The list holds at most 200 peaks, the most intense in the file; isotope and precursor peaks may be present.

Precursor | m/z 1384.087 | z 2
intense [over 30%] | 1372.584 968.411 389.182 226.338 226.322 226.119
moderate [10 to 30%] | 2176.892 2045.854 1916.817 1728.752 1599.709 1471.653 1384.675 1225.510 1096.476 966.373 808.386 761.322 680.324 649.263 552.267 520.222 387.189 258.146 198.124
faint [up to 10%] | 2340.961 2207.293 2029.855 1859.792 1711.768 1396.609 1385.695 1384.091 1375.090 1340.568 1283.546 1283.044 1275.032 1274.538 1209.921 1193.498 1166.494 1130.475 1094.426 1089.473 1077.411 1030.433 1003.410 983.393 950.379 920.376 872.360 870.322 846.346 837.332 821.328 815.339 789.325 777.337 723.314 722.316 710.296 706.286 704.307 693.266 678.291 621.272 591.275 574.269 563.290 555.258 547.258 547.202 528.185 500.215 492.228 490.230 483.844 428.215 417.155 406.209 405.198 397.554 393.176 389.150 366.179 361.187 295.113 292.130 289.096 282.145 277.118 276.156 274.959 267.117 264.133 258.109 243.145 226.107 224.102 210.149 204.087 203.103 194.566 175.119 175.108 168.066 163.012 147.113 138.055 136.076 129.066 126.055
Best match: TTPQYMEGMEQVFEQC[Carbamidomethyl]QQFEEK, 0.99
Share of listed intensity explained: 50%
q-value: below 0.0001
Taxon: Rattus norvegicus
Precursor neutral mass: 2766.159 Da
Residues the ladder does not order: P3-Q4
Matched peaks:
147.113 → y1+
276.156 → y2+
405.198 → y3+
552.267 → y4+
680.324 → y5+
808.386 → y6+
968.411 → y7+
1096.476 → y8+
1225.510 → y9+
1372.584 → y10+
1471.653 → y11+
1599.709 → y12+
1728.752 → y13+
1859.792 → y14+
1916.817 → y15+
2045.854 → y16+
2176.892 → y17+
1283.044 → y20++
203.103 → b2+
428.215 → b4+
591.275 → b5+
722.316 → b6+
258.146 → y2-H2O+
387.189 → y3-H2O+
1274.538 → y20-NH3++
282.145 → b3-H2O+
704.307 → b6-H2O+
175.108 → a2+
1375.090 → precursor-H2O++
1384.091 → precursor++
389.150 → int. MEQ
389.182 → int. PQY
417.155 → int. QC[Carbamidomethyl]Q
490.230 → int. TPQY
520.222 → int. PQYM
649.263 → int. PQYME
706.286 → int. PQYMEG
136.076 → imm(Y)
1275.032 → y20-NH3++ 13C
1283.546 → y20++ 13C

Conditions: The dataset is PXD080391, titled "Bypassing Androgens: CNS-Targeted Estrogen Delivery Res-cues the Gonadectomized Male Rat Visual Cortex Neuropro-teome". This one is from Rattus norvegicus. Proteolysis: trypsin. Which instrument? Orbitrap Exploris 480.